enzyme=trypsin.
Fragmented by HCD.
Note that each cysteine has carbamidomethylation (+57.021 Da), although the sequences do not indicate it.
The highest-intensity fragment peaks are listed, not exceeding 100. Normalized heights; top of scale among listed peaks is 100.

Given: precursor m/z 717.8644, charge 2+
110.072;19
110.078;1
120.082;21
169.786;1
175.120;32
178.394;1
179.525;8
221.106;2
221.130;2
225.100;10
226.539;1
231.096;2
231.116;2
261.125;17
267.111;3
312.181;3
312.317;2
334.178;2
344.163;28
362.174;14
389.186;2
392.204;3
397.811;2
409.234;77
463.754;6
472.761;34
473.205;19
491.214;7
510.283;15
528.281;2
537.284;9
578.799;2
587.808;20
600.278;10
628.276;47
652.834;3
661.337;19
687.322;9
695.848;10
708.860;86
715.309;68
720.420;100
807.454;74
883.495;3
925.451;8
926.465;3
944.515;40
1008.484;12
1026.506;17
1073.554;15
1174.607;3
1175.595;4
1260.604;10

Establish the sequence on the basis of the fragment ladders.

At charge 2+, a precursor m/z of 717.8644 gives a neutral mass of 1433.714 Da.

y series (read from the C-terminus; start 19.018, water plus a proton):
y1 175.120: +156.102 = R
y2 312.181: +137.061 = H
y3 409.234: +97.053 = P
y4 510.283: +101.049 = T
y6 720.420: +210.137 = perhaps L/I + P (order unknown)
y7 807.454: +87.034 = S
y8 944.515: +137.061 = H
y9 1073.554: +129.039 = E
y10 1174.607: +101.053 = T
How far from the last y ion to MH+? 260.11 = perhaps L/I + M(+15.99), or P + Y (order unknown)

b series, N-terminal end first, starting from the mass of a proton (1.007):
b2 261.125: +260.118 = perhaps L/I + M(+15.99), or P + Y (order unknown)
b3 362.174: +101.049 = T
b4 491.214: +129.040 = E
b5 628.276: +137.062 = H
b6 715.309: +87.033 = S
b8 925.451: +210.142 = perhaps L/I + P (order unknown)
b9 1026.506: +101.055 = T
b11 1260.604: +234.098 = perhaps A + Y, or F + S, or H + P (order unknown)
From the end of the b ladder to the whole peptide (MH+, less water): 156.11 = R

Together the steps give {260.118}TEHS{210.142}TPHR, with each open stretch written as its mass.

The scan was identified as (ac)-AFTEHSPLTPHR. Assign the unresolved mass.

- (ac)-AF: calculated 260.116, observed 260.118
- PL: calculated 210.137, observed 210.142
The whole peptide comes to 1433.705 Da, against 1433.714 measured.

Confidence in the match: very strong, 99%
Ions assigned:
ion	m/z
y1+	175.120
y2+	312.181
y3+	409.234
y4+	510.283
y6+	720.420
y7+	807.454
y8+	944.515
y8++	472.761
y9+	1073.554
y9++	537.284
y10+	1174.607
y10++	587.808
y11++	661.337
b2+	261.125
b3+	362.174
b4+	491.214
b5+	628.276
b6+	715.309
b8+	925.451
b9+	1026.506
b11+	1260.604
y3-NH3+	392.204
y8-H2O++	463.754
y9-H2O++	528.281
y10-H2O++	578.799
y11-NH3++	652.834
b3-H2O+	344.163
b4-H2O+	473.205
b9-H2O+	1008.484
a3+	334.178
p-H2O++	708.860
int HS	225.100
int EH	267.111
immonium H	110.072
immonium F	120.082